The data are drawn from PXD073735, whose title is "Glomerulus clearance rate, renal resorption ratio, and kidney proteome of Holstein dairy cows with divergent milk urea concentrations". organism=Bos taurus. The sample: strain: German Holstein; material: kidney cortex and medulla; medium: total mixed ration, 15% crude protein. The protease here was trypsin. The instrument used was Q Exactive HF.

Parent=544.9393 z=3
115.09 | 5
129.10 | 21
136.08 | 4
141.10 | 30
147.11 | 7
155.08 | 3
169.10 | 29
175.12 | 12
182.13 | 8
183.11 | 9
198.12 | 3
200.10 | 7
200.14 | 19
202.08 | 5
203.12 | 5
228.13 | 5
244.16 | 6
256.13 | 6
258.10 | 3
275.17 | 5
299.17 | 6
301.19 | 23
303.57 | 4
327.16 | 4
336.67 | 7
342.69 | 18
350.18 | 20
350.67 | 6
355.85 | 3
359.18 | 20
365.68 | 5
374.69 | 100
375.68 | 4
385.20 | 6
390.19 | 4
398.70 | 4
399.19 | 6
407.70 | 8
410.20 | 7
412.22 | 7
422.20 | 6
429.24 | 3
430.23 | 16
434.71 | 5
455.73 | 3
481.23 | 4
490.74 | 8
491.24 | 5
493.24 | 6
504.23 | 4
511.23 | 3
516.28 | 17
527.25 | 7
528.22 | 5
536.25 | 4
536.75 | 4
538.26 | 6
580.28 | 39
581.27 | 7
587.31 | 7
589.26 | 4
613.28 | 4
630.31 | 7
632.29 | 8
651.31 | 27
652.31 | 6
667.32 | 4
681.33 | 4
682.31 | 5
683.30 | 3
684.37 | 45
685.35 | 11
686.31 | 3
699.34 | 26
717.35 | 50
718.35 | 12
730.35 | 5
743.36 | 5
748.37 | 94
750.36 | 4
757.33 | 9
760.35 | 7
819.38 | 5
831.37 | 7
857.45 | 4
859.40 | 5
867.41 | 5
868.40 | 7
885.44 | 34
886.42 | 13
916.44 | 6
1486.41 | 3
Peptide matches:
1. KTAQSNSPAPASAM[Oxidation]AGK	98%
Mods: oxidation on M14
Calculated mass: 1631.7937 Da
Error: +1.4 ppm
Matched intensity: 69%
Organism: Bos taurus
Measured neutral mass: 1631.796 Da
Peak assignments: 129.10 is y1-H2O | 141.10 is int. PA-CO | 147.11 is y1 | 169.10 is int. PA | 200.10 is int. AQ | 202.08 is int. SN | 256.13 is int. SPA | 275.17 is y3 | 301.19 is b3 | 342.69 is y8-CH4SO++ | 350.18 is b7-H2O++ | 350.67 is b7-NH3++ | 359.18 is b7++ | 365.68 is y8-H2O++ | 374.69 is y8++ | 398.70 is b8-H2O++ | 399.19 is b8-NH3++ | 407.70 is b8++ | 410.20 is y9++ | 412.22 is b4-NH3 | 422.20 is y4 | 429.24 is b4 | 434.71 is b9-NH3++ | 493.24 is y5 | 516.28 is b5 | 580.28 is y6 | 587.31 is y7-CH4SO | 613.28 is b6-NH3 | 630.31 is b6 | 651.31 is y7 | 684.37 is y8-CH4SO | 699.34 is b7-H2O | 717.35 is b7 | 730.35 is y8-H2O | 748.37 is y8 | 857.45 is a9 | 868.40 is b9-NH3 | 885.44 is b9 | 916.44 is y10